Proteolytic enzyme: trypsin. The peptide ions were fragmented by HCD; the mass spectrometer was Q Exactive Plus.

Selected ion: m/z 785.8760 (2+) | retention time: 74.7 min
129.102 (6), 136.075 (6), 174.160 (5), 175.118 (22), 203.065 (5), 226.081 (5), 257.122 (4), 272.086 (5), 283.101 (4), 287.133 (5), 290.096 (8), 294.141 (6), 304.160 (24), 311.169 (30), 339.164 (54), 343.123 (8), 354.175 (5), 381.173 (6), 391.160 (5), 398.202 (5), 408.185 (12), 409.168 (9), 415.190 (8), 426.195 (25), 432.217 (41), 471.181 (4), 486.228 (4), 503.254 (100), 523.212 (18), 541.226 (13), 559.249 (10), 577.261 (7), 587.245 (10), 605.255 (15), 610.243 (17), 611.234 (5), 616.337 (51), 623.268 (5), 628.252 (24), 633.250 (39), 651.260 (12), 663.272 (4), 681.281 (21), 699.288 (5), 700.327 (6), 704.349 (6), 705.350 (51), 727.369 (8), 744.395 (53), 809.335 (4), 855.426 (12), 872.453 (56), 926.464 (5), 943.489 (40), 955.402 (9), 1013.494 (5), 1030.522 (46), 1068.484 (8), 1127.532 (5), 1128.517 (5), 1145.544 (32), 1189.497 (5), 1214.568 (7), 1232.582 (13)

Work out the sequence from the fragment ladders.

Taking the precursor at m/z 785.8760 with its charge of 2+, we get a neutral mass of 1569.737 Da.

Reading the y ions from the C-terminus, with water plus a proton (19.018) as the start:
y1 175.118: +156.100 = R
y2 304.160: +129.042 = E
y3 432.217: +128.057 = Q
y4 503.254: +71.037 = A
y5 616.337: +113.083 = L/I
y6 744.395: +128.058 = Q
y7 872.453: +128.058 = Q
y8 943.489: +71.036 = A
y9 1030.522: +87.033 = S
y10 1145.544: +115.022 = D
y11 1232.582: +87.038 = S
Between the last y ion and the whole peptide (MH+): 338.16 = a stretch that the mass alone does not identify

b-ion ladder, read starting at the N-terminus, from a single proton (1.007):
b ion 226.081: +225.074 = a stretch that the mass alone does not identify
b ion 339.164: +113.083 = L/I
b ion 426.195: +87.031 = S
b ion 541.226: +115.031 = D
b ion 628.252: +87.026 = S
b ion 699.288: +71.036 = A
b ion 955.402: +256.114 = tentatively Q + Q
b ion 1068.484: +113.082 = L/I

From these steps alone: [225.074 Da]LSDSAQQLAQER. L = Leu or Ile.

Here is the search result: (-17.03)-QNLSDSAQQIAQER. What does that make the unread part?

225.074 = (-17.03)-QN (calculated 225.075)
Whole peptide: calculated 1569.738 Da, measured 1569.737.

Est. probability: 99%
Ion assignments: 175.118 [y1+] | 304.160 [y2+] | 432.217 [y3+] | 503.254 [y4+] | 616.337 [y5+] | 744.395 [y6+] | 872.453 [y7+] | 943.489 [y8+] | 1030.522 [y9+] | 1145.544 [y10+] | 1232.582 [y11+] | 226.081 [b2+] | 339.164 [b3+] | 426.195 [b4+] | 541.226 [b5+] | 628.252 [b6+] | 699.288 [b7+] | 955.402 [b9+] | 1068.484 [b10+] | 287.133 [y2-NH3+] | 415.190 [y3-NH3+] | 486.228 [y4-NH3+] | 727.369 [y6-NH3+] | 855.426 [y7-NH3+] | 926.464 [y8-NH3+] | 1013.494 [y9-NH3+] | 1127.532 [y10-H2O+] | 1128.517 [y10-NH3+] | 1214.568 [y11-H2O+] | 408.185 [b4-H2O+] | 409.168 [b4-NH3+] | 523.212 [b5-H2O+] | 610.243 [b6-H2O+] | 681.281 [b7-H2O+] | 809.335 [b8-H2O+] | 311.169 [a3+] | 398.202 [a4+] | 203.065 [int(SD)] | 257.122 [int(QQ)] | 272.086 [int(SDS-H2O)] | 290.096 [int(SDS)]